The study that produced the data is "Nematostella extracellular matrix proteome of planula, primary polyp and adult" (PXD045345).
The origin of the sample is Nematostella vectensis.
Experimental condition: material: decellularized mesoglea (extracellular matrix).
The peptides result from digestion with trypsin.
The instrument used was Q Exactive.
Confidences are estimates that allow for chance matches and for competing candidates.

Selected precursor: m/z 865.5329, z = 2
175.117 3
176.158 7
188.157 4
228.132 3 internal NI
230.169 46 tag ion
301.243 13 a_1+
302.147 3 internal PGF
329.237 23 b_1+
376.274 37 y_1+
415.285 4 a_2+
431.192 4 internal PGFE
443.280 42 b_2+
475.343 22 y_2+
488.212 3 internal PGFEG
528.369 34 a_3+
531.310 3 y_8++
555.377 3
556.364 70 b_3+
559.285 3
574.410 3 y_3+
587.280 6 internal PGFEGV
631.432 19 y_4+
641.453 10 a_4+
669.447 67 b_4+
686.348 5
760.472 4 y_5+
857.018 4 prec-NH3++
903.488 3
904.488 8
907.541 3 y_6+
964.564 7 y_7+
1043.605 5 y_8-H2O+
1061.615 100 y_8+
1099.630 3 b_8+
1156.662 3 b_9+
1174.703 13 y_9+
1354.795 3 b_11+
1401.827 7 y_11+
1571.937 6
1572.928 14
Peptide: (tmt)-VNIIPGFEGVVK(tmt)
Posterior probability: 0.99
Molecular formula: C76[13C]8H138N16[15N]2O20; Calculated mass: 1729.0544 Da; Error: -1.8 ppm; Cleavages seen: 11 of 11; Source protein: Propionyl-CoA carboxylase alpha chain, mitochondrial (NEMVEDRAFT_v1g171935, A7SLP5); Taxon: Nematostella vectensis; Neutral mass: 1729.051 Da; Residues the ladder does not order: none